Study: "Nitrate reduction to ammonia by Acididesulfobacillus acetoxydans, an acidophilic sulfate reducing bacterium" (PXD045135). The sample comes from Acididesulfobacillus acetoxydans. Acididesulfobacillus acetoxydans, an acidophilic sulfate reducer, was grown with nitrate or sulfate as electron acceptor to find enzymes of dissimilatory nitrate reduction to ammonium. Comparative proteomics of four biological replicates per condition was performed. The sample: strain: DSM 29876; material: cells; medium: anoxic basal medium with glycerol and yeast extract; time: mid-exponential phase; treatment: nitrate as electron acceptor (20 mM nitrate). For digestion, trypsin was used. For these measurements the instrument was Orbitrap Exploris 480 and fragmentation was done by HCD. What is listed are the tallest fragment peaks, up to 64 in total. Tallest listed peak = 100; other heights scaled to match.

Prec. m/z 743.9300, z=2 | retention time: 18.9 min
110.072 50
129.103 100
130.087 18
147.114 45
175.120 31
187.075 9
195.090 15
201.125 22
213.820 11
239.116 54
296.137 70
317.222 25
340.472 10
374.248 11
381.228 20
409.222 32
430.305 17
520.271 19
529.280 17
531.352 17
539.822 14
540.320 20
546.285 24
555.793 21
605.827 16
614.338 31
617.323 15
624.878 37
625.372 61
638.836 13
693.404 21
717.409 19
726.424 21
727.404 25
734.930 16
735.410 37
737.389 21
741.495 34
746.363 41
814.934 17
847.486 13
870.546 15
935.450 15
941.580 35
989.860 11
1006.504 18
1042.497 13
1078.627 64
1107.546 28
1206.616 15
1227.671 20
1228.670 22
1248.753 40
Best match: THGIHAEPITLGLK [99%]
Modifications: none | Molecular formula: C67H111N19O19 | Calculated mass: 1485.8304 Da | Mass error: +10.1 ppm | Matched intensity: 69% | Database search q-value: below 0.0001 | From protein: Adenylosuccinate lyase (DEACI_1631, A0A8S0W2T4) | Observed mass: 1485.845 Da | Residues the ladder does not order: P8-I9
Annotation:
| m/z | ion |
|---|---|
| 110.072 | immonium H |
| 129.103 | y1-H2O |
| 130.087 | y1-NH3 |
| 147.114 | y1 |
| 195.090 | int HG |
| 239.116 | b2 |
| 296.137 | b3 |
| 317.222 | y3 |
| 381.228 | a4 |
| 409.222 | b4 |
| 430.305 | y4 |
| 520.271 | b10-H2O 2+ |
| 529.280 | b10 2+ |
| 531.352 | y5 |
| 539.822 | y10 2+ |
| 546.285 | b5 |
| 614.338 | b12 2+ |
| 617.323 | b6 |
| 624.878 | y12 2+ |
| 693.404 | y13 2+ |
| 734.930 | prec-H2O 2+ |
| 735.410 | prec-NH3 2+ |
| 741.495 | y7 |
| 746.363 | b7 |
| 870.546 | y8 |
| 941.580 | y9 |
| 1078.627 | y10 |
| 1227.671 | b12 |
| 1228.670 | b12 13C |
| 1248.753 | y12 |